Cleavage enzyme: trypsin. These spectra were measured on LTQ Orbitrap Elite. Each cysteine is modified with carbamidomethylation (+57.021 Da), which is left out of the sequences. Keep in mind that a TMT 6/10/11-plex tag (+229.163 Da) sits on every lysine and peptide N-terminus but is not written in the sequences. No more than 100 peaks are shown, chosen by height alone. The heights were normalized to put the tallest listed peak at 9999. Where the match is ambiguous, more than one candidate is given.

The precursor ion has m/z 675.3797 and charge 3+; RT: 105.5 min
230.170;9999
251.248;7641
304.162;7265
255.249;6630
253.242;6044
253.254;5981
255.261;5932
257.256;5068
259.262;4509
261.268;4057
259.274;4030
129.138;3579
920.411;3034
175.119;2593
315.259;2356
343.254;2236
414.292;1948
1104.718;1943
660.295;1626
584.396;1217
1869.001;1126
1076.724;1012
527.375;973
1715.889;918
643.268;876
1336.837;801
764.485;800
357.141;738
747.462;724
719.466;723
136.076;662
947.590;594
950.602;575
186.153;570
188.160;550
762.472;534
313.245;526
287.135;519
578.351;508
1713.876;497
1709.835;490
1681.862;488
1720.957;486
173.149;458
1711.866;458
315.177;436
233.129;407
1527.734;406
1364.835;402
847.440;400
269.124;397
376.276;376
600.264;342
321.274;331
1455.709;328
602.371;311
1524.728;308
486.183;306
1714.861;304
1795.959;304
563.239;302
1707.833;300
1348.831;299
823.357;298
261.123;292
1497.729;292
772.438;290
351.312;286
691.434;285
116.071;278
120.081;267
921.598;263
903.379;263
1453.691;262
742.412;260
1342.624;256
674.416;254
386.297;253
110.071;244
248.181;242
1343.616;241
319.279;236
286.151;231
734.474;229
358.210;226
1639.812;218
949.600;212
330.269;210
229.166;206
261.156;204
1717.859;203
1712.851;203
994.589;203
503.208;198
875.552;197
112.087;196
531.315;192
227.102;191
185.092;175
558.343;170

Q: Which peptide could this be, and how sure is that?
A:
- IALGYKPYPSGDER: almost certain

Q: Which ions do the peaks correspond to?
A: 112.087 [Imm-R-NH3] | 129.138 [reporter] | 136.076 [Imm-Y] | 175.119 [y1] | 230.170 [cleaved tag] | 286.151 [y2-H2O] | 287.135 [y2-NH3] | 304.162 [y2] | 315.259 [a1] | 343.254 [b1] | 357.141 [int PSGD] | 386.297 [a2] | 414.292 [b2] | 486.183 [int PSGDE] | 527.375 [b3] | 563.239 [y5] | 578.351 [int GYK] | 584.396 [b4] | 643.268 [y6-NH3] | 660.295 [y6] | 691.434 [int LGYK] | 719.466 [a5] | 747.462 [b5] | 823.357 [y7] | 903.379 [y8-NH3] | 920.411 [y8] | 1076.724 [a6] | 1104.718 [b6] | 1336.837 [a8] | 1364.835 [b8] | 1681.862 [y13] | 1720.957 [b12]

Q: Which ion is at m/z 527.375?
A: The signal at m/z 527.375 corresponds to b3, namely the first 3 residues (IAL), charge 1+.

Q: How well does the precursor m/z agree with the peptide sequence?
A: Using the theoretical m/z of 675.3788, one obtains an error of +1.4 ppm.

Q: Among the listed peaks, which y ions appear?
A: y1, y2, y5, y6, y7, y8 and y13.

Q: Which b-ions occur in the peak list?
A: b1, b2, b3, b4, b5, b6, b8 and b12.